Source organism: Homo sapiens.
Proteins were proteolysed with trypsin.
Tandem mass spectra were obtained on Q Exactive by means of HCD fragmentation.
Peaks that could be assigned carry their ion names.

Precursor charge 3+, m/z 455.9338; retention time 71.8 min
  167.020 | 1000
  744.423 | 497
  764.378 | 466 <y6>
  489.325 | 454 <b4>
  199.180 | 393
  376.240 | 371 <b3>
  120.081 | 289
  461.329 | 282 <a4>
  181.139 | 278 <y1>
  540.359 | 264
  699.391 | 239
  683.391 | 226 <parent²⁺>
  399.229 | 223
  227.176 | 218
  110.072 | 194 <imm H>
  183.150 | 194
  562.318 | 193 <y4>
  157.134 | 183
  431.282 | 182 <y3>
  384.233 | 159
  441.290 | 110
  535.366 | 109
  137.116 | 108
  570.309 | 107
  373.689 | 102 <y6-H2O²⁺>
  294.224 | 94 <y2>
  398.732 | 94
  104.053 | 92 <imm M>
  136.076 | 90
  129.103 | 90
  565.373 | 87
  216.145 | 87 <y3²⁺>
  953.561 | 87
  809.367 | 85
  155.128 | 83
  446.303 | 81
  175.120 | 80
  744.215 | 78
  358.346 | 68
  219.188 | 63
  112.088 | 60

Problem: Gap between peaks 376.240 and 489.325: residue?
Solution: Peak-to-peak difference 113.085; matches leucine or isoleucine (L/I), residue mass 113.084.

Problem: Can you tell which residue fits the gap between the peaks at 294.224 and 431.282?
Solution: A residue mass of 137.059, that of histidine (H), matches the observed gap of 137.058.

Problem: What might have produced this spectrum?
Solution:
* R[Label:13C(6)]VNILSDMHLR[Label:13C(6)] (secure, 99%)

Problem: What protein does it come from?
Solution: RNA-binding protein FXR1 (FXR1, P51114), residues 180 to 190.

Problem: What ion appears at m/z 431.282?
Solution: The ion y3 accounts for m/z 431.282: the last 3 residues (HLR), charge 1+.

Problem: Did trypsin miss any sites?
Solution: No site was missed.

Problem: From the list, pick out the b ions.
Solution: b3 and b4.